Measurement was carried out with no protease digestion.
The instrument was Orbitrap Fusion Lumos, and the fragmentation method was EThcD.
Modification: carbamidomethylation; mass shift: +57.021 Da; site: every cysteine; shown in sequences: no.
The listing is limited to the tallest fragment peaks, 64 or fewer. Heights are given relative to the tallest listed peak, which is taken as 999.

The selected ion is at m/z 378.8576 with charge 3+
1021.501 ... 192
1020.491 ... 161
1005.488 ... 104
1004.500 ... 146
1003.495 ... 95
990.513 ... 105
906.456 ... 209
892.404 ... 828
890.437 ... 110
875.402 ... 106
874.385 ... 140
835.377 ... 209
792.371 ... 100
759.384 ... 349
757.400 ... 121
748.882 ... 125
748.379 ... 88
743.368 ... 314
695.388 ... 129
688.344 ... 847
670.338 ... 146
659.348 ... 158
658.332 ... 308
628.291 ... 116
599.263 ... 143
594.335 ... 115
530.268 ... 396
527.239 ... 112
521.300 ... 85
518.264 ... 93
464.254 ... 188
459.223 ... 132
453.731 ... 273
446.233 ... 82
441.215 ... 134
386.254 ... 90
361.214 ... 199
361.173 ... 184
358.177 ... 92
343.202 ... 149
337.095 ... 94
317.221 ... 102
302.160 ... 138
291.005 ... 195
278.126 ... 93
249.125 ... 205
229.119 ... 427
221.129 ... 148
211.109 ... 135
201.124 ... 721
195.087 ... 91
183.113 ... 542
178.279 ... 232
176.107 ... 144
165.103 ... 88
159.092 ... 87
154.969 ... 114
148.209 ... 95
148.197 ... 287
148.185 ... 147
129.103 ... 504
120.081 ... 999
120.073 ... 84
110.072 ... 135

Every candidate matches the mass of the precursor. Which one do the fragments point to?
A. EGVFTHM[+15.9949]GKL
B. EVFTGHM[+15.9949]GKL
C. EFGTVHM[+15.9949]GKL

Option B, EVFTGHM[+15.9949]GKL. b, y, c and z ions matched to peaks: 6 for A, 13 for B and 6 for C.

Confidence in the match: 99%
Ions assigned:
110.072,imm. H
120.081,imm. F
195.087,GH internal
201.124,a2
211.109,b2-H2O
221.129,FT-CO internal
229.119,b2
249.125,FT internal
317.221,y3
358.177,b3-H2O
453.731,y8 2+
459.223,b4-H2O
464.254,y4
594.335,y6-CH4SO
658.332,y6
688.344,c6
695.388,y7-CH4SO
743.368,z7
759.384,y7
835.377,c7
890.437,z8
892.404,c8
906.456,y8
990.513,z9+H
1020.491,c9
1021.501,c9 isotope